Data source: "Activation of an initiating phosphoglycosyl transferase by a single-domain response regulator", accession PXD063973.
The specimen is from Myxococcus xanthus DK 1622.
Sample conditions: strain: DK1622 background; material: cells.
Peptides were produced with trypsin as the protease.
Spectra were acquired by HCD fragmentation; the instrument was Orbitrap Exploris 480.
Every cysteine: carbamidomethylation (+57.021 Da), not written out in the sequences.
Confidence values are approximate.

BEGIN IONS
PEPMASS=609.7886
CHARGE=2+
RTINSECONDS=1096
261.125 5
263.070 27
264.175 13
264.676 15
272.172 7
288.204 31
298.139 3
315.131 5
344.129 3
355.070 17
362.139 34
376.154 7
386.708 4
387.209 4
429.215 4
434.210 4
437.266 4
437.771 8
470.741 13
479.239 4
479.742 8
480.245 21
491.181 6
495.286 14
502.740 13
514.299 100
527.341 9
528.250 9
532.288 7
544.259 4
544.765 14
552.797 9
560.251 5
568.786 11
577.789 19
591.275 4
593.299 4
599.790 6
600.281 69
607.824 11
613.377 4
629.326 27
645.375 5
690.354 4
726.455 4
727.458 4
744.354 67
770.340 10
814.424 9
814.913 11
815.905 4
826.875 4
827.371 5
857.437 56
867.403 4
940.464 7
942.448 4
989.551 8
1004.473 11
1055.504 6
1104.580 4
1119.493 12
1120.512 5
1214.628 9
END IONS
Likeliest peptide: VDM[Oxidation]LDDPELR (99%)
PTMs: oxidation on M3
Calculated mass: 1217.5598 Da
Explained intensity: 53%
Bond coverage: 7 of 9
Measured neutral mass: 1217.563 Da
Stretches of unproven order: P7-E8, L9-R10
Fragment matches: y4 = 514.299; y6 = 744.354; y7 = 857.437; b3 = 362.139; y2 = 288.204; internal-DM[Oxidation] = 263.070; y5 = 629.326; parent-CH4SO++ = 577.789; y8-CH4SO++ = 470.741; y8++ = 502.740; y9 = 1119.493; y8 = 1004.473; internal-DM[Oxidation]L = 376.154; y9-CH4SO = 1055.504; internal-DM[Oxidation]LD = 491.181; internal-M[Oxidation]L = 261.125; y9++ = 560.251; b3-H2O = 344.129; b3-CH4SO = 298.139